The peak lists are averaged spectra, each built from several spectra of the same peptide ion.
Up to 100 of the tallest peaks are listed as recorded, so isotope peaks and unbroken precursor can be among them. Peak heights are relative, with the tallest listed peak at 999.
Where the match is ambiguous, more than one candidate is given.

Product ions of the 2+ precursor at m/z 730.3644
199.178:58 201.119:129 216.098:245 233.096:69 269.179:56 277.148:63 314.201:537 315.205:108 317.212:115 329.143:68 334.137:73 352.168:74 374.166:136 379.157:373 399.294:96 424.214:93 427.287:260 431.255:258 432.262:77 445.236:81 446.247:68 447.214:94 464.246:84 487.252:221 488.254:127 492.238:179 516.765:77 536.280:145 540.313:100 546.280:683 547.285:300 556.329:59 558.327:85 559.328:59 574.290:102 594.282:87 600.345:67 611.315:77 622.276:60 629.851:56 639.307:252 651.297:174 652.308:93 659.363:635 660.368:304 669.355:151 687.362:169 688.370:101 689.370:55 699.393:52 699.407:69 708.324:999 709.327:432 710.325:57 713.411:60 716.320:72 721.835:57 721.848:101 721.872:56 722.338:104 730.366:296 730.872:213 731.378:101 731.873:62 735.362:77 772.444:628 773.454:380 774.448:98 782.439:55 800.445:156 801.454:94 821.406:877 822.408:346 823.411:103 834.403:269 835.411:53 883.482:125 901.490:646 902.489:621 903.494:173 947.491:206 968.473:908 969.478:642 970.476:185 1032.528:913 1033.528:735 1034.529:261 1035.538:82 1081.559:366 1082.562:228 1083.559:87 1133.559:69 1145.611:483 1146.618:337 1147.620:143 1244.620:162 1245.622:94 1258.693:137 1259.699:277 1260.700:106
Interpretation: TNYLFLGDFVDR
Chance of being right: 99%
PTMs: none
Theoretical neutral mass: 1458.7143 Da
Share of listed intensity explained: 40%
Backbone bonds with an ion: 7 of 11
Residues the ladder does not order: T1-N2, F9-R12
Peak annotations:
216.098 → b2
379.157 → b3
424.214 → int(YLF)
431.255 → int(LFLG)
432.262 → int(LFLG) isotope
464.246 → a4
492.238 → b4
536.280 → y4
611.315 → a5
622.276 → b5-NH3
639.307 → b5
651.297 → y5
652.308 → y5 isotope
708.324 → y6
709.327 → y6 isotope
710.325 → y6 2nd isotope
721.848 → precursor-NH3(2+)
722.338 → precursor-NH3(2+) isotope
730.366 → precursor(2+)
730.872 → precursor(2+) isotope
731.378 → precursor(2+) 2nd isotope
731.873 → precursor(2+) 3rd isotope
735.362 → b6-NH3
821.406 → y7
822.408 → y7 isotope
823.411 → y7 2nd isotope
968.473 → y8
969.478 → y8 isotope
970.476 → y8 2nd isotope
1081.559 → y9
1082.562 → y9 isotope
1083.559 → y9 2nd isotope
1244.620 → y10
1245.622 → y10 isotope

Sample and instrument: Sample source (organism): Zea mays. Fragmentation technique: CID.